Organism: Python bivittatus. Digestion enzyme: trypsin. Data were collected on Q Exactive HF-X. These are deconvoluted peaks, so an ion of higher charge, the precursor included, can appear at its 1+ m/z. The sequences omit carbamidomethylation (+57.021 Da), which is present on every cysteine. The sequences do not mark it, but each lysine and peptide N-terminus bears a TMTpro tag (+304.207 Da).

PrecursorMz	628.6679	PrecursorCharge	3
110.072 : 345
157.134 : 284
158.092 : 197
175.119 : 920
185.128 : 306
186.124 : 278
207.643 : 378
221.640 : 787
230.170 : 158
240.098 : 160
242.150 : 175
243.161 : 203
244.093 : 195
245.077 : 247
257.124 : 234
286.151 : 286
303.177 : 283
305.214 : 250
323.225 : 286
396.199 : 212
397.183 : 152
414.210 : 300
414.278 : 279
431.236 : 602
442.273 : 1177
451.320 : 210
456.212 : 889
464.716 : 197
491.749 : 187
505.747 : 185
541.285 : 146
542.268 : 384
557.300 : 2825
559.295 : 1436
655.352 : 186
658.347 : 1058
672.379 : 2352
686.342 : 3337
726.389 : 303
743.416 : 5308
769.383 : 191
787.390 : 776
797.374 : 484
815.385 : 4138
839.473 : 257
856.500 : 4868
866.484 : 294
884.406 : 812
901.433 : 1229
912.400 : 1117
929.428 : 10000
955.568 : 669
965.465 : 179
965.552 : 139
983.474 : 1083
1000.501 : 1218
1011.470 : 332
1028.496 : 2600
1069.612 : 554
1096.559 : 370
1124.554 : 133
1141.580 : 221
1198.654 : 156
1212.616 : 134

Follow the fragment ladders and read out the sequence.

For the precursor at m/z 628.6679 in charge state 3+, the neutral mass is 1882.982 Da.

From a start of water plus a proton (19.018), the y ions read from the C-terminal end:
y1 175.119: +156.101 = R
y2 303.177: +128.058 = Q
y3 431.236: +128.059 = Q
y4 559.295: +128.059 = Q
y5 672.379: +113.084 = L/I
y6 743.416: +71.037 = A
y7 856.500: +113.084 = L/I
y8 955.568: +99.068 = V
y9 1069.612: +114.044 = N
y10 1198.654: +129.042 = E
Remaining mass between the last y ion and MH+: 685.34 = a gap (residues unknown)

b ions read from the N-terminal end; the starting point is a proton (1.007):
b1 442.273: +441.266 = H with the terminal +304.21
b2 557.300: +115.027 = D
b3 686.342: +129.042 = E
b4 815.385: +129.043 = E
b5 929.428: +114.043 = N
b6 1028.496: +99.068 = V
b7 1141.580: +113.084 = L/I
b8 1212.616: +71.036 = A

This spectrum was matched to HDEENVLALQQQR, which has a computed mass of 1882.982 Da. Note that the steps do not separate L from I.

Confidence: firm, 99%
Identified fragments: [(110.07, "H immonium"), (157.13, "internal-LA-CO"), (158.09, "y1-NH3"), (175.12, "y1"), (185.13, "internal-LA"), (221.64, "b1^2"), (242.15, "internal-LQ"), (244.09, "internal-EN"), (245.08, "internal-DE"), (257.12, "internal-QQ"), (286.15, "y2-NH3"), (303.18, "y2"), (305.21, "cleaved tag"), (414.21, "y3-NH3"), (414.28, "a1"), (431.24, "y3"), (442.27, "b1"), (456.21, "b5-H2O^2"), (505.75, "b6-H2O^2"), (541.29, "y4-H2O"), (542.27, "y4-NH3"), (557.30, "b2"), (559.30, "y4"), (655.35, "y5-NH3"), (658.35, "a3"), (672.38, "y5"), (686.34, "b3"), (726.39, "y6-NH3"), (743.42, "y6"), (787.39, "a4"), (797.37, "b4-H2O"), (815.39, "b4"), (839.47, "y7-NH3"), (856.50, "y7"), (901.43, "a5"), (912.40, "b5-NH3"), (929.43, "b5"), (955.57, "y8"), (1000.50, "a6"), (1011.47, "b6-NH3"), (1028.50, "b6"), (1069.61, "y9"), (1124.55, "b7-NH3"), (1141.58, "b7"), (1198.65, "y10"), (1212.62, "b8")]